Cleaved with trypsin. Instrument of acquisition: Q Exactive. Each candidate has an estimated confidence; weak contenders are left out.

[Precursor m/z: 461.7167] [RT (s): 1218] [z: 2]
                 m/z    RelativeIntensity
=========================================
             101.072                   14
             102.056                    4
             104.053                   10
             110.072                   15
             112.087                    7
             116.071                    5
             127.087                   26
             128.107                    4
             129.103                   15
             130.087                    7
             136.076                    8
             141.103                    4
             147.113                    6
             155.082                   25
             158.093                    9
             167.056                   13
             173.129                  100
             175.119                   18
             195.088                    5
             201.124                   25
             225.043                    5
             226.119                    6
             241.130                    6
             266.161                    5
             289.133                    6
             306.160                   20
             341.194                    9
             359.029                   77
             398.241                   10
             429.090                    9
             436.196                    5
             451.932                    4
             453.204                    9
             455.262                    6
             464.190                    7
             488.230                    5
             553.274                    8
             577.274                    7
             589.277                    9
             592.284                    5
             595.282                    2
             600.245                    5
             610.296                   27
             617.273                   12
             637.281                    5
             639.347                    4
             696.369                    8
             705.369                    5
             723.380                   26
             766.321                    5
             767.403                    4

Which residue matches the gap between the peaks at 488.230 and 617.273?
Delta = 129.043; match: glutamate (E) (residue mass 129.043).

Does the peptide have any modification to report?
None to report.

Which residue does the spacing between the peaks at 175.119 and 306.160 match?
Subtraction gives 131.041, which matches the residue mass of methionine (M) (131.040).

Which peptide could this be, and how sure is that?
- REMAEMR (confidence 0.99)

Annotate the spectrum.
y1 (175.119), y2 (306.160), y5 (637.281), y6 (766.321), b4 (488.230), b5 (617.273), y1-17 (158.093), y2-17 (289.133), b5-17 (600.245), a5 (589.277), parent-17^2 (453.204), imm(E) (102.056), imm(M) (104.053), imm(R-17) (112.087)